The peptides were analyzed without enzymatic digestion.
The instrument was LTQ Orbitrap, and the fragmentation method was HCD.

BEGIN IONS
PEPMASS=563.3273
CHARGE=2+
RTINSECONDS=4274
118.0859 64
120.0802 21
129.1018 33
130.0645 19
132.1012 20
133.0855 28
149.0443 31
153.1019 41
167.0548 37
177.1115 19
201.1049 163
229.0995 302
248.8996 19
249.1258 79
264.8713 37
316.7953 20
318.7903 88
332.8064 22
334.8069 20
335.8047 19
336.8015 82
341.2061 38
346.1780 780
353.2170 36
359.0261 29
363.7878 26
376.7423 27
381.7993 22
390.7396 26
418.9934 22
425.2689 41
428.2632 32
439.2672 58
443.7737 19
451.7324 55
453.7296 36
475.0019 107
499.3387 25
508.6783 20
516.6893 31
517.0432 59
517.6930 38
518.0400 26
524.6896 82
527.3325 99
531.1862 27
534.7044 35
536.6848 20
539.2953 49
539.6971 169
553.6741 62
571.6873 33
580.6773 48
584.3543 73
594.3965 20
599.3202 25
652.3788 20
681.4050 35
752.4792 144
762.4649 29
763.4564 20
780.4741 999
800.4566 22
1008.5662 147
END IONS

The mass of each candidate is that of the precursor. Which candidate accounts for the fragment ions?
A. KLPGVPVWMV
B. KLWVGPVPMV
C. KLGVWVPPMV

Option B.

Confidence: very strong
Peak labels: 118.09 is y1, 201.10 is PM-CO internal, 229.10 is PM internal, 249.13 is y2, 341.21 is b6^2, 346.18 is y3, 353.22 is VGPV internal, 390.74 is b7^2, 428.26 is b3, 439.27 is b8^2, 499.34 is a4, 527.33 is b4, 584.35 is b5, 599.32 is y6, 681.41 is b6, 752.48 is a7, 762.46 is b7-H2O, 780.47 is b7, 1008.57 is b9